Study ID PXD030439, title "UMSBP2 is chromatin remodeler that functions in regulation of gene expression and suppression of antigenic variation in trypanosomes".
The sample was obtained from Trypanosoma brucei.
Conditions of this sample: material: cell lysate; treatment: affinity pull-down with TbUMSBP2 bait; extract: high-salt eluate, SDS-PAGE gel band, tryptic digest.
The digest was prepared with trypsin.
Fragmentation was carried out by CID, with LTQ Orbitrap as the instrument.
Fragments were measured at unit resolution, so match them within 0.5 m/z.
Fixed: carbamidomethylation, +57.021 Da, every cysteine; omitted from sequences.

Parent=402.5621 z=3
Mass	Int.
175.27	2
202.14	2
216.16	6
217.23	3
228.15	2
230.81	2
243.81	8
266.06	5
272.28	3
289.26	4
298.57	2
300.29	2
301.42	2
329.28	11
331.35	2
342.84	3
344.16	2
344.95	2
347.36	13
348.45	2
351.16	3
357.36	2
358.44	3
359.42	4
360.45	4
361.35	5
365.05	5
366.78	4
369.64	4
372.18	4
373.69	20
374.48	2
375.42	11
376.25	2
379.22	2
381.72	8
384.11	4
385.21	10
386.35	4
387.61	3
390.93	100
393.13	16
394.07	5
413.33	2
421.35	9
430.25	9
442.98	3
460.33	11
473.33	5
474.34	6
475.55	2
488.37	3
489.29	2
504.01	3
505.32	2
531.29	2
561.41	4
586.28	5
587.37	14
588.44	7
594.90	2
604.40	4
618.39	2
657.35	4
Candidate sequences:
1. RM[Oxidation]LNNTLVTK (prob. 90%)
Mods: oxidation on M2
Theoretical neutral mass: 1204.6598 Da
Mass error: +3.9 ppm
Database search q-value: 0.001
Protein: Succinate--CoA ligase [ADP-forming] subunit beta, mitochondrial (Tb10.6k15.3250, Q38AM2)
Residues: 190-199
Protein's organism: Trypanosoma brucei
Interpreted peaks:
* 347.36 = y3
* 460.33 = y4
* 561.41 = y5
* 531.29 = b4
* 373.69 = b6²⁺
* 430.25 = b7²⁺
* 421.35 = b7-H2O²⁺
* 329.28 = y3-H2O or y6-H2O²⁺